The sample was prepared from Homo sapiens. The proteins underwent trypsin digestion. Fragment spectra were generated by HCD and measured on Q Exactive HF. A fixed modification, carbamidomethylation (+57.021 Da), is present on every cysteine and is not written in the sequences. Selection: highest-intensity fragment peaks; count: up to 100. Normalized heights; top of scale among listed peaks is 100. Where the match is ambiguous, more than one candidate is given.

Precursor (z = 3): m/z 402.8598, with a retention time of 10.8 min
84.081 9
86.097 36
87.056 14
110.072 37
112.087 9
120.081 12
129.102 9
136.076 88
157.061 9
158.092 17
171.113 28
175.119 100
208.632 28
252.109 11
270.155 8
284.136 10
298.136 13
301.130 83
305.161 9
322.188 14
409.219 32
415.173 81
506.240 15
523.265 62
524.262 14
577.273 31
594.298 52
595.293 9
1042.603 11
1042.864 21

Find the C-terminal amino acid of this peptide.
Residue: arginine (R).

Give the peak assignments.
175.119 y1
322.188 y2
409.219 y3
523.265 y4
594.298 y5
301.130 b2
415.173 b3
158.092 y1-17
305.161 y2-17
506.240 y4-17
577.273 y5-17
298.136 b5-18^2
252.109 internal HN
87.056 immonium N
110.072 immonium H
112.087 immonium R-17
120.081 immonium F
136.076 immonium Y

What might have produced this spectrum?
YHNPTANSFR
Confidence: very strong

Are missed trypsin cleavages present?
No.

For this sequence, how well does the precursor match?
Calculation gives m/z 402.8599, hence an error of -0.2 ppm.

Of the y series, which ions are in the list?
y1, y2, y3, y4 and y5.